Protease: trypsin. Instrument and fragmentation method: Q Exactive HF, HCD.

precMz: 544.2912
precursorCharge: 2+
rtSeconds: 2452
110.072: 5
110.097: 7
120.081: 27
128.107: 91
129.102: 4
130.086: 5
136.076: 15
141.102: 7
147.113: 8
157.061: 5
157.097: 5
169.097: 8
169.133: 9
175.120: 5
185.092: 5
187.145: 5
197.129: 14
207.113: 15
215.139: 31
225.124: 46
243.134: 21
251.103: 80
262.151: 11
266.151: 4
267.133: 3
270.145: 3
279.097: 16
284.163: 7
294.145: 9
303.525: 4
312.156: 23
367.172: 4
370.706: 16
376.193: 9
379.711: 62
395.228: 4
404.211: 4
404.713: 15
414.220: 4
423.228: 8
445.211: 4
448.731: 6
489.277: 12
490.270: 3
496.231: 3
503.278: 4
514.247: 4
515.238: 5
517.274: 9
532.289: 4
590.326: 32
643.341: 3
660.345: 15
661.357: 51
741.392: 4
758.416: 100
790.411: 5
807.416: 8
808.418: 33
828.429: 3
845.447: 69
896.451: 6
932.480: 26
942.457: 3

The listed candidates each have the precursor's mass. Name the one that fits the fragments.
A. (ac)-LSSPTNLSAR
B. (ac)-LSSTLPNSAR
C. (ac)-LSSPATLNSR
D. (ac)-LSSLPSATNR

Pick C, (ac)-LSSPATLNSR. b and y ions that find a matching peak: 8 for A, 7 for B, 12 for C and 7 for D.

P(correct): 85%
Fragment annotation: a1+ at 128.107, internal PA-CO at 141.102, internal SP-CO at 157.097, internal PA at 169.097, y1+ at 175.120, internal SP at 185.092, a2+ at 215.139, b2-H2O+ at 225.124, b2+ at 243.134, y2+ at 262.151, internal PAT at 270.145, b3-H2O+ at 312.156, y7-H2O++ at 370.706, y3+ at 376.193, y7++ at 379.711, y8-H2O++ at 414.220, y8++ at 423.228, y4+ at 489.277, y5+ at 590.326, y6+ at 661.357, y7-NH3+ at 741.392, y7+ at 758.416, b8-H2O+ at 808.418, y8-NH3+ at 828.429, y8+ at 845.447, y9+ at 932.480